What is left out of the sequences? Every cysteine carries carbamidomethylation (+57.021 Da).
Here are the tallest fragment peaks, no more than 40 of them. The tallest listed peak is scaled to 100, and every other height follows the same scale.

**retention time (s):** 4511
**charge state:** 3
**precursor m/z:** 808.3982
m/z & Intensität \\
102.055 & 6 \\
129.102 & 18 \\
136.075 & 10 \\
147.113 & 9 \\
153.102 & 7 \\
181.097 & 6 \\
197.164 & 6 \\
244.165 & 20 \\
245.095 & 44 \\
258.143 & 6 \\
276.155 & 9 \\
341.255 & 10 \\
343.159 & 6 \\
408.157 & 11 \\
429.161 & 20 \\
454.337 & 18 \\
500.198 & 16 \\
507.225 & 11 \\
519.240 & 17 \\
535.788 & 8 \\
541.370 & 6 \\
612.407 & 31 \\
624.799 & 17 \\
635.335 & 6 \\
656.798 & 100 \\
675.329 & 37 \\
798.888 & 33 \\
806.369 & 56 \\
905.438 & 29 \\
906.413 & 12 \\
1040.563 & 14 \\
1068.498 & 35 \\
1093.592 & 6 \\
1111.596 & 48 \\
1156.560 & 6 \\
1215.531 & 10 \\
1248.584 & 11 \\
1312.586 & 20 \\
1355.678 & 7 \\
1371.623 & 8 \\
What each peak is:
ion	m/z
y1	147.11
y2	276.16
y4	519.24
y6	675.33
y7	806.37
y8	905.44
y9	1068.50
y10	1215.53
y11	1312.59
y11²⁺	656.80
b3	341.26
b4	454.34
b5	541.37
b6	612.41
b10	1040.56
b11	1111.60
b13	1355.68
y1-H2O	129.10
y2-H2O	258.14
y11-CH4SO	1248.58
y11-CH4SO²⁺	624.80
b11-H2O	1093.59
int PM[Oxidation]	245.10
int VNE	343.16
int PM[Oxidation]Y	408.16
int PSED	429.16
int PSEDA	500.20
int PM[Oxidation]YV	507.23
imm E	102.06
imm Y	136.08
Peptide candidates:
1. KVIISAPSEDAPM[Oxidation]YVMGVNEEK - 0.99
Modified residues: oxidation on M13
Calculated mass: 2422.1760 Da
Backbone bonds with an ion: 14 of 21
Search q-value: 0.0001
Neutral mass: 2422.173 Da

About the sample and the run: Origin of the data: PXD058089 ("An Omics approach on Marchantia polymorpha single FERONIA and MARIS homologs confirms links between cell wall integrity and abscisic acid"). In terms of species, the sample is from Marchantia polymorpha. The sample: run type: fraction series; material: thallus with rhizoids; pooled conditions: Tak-1, Tak-2, Mpfer-1, Mpmri-1; extract: strong cation exchange fractionation; fraction: SCX fraction 6. Protease for the digest: trypsin. Acquisition details: instrument Q Exactive Plus, fragmentation HCD.